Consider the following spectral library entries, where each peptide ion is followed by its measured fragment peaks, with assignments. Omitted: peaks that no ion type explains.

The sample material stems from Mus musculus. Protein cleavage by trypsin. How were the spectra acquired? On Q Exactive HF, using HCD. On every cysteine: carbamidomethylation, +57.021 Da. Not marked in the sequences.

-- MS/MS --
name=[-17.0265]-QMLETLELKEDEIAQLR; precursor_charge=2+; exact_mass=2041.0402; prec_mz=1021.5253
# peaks
1101.588 / 999 [y9]
973.493 / 898 [y8]
568.241 / 795 [b5-H2O]
1214.671 / 791 [y10]
1343.714 / 713 [y11]
586.251 / 586 [b5]
356.163 / 515 [b3]
681.325 / 485 [b6-H2O]
844.449 / 442 [y7]
729.422 / 410 [y6]
243.133 / 405 [int(LE)]
344.181 / 367 [int(LET)]
175.119 / 341 [y1]
326.170 / 331 [int(LET-H2O)]
485.205 / 327 [b4]
1456.800 / 272 [y12]
487.300 / 253 [y4]
600.381 / 226 [y5]
779.426 / 224 [y13++]
213.087 / 189 [int(ET-H2O)]
1557.839 / 170 [y13]
1012.526 / 164 [parent-H2O++]
699.335 / 137 [b6]
828.380 / 136 [b7]
215.139 / 132 [int(TL)]
328.169 / 123 [a3]
416.263 / 121 [y3]
288.202 / 118 [y2]
728.906 / 108 [y12++]
187.143 / 94 [int(TL-CO)]
607.842 / 89 [y10++]
1325.703 / 85 [y11-H2O]
1313.634 / 80 [b11]
551.303 / 79 [y9++]
231.097 / 79 [int(ET)]
Confidence: 99%

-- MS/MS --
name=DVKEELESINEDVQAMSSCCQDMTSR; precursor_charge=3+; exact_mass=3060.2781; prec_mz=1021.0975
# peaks
1231.448 / 999 [y10]
1362.488 / 624 [y11]
1144.410 / 466 [y9]
1433.523 / 433 [y12]
494.238 / 362 [y4]
363.197 / 309 [y3]
359.117 / 304 [int(NED)]
897.350 / 291 [y7]
262.151 / 270 [y2]
1057.383 / 270 [y8]
244.093 / 245 [int(NE)]
609.261 / 223 [y5]
1401.623 / 220 [b12]
843.408 / 216 [b7]
175.119 / 198 [y1]
1561.584 / 196 [y13]
187.108 / 188 [a2]
1043.522 / 175 [b9]
737.326 / 155 [y6]
601.284 / 146 [b5]
228.133 / 137 [int(IN)]
1544.551 / 119 [y13-NH3]
912.433 / 111 [b8-H2O]
215.102 / 110 [b2]
714.363 / 110 [b6]
458.190 / 98 [int(NEDV)]
500.273 / 96 [int(KEEL)]
200.102 / 92 [int(QA)]
930.432 / 61 [b8]
825.395 / 54 [b7-H2O]
404.119 / 52 [int(CQD)]
Confidence: 99%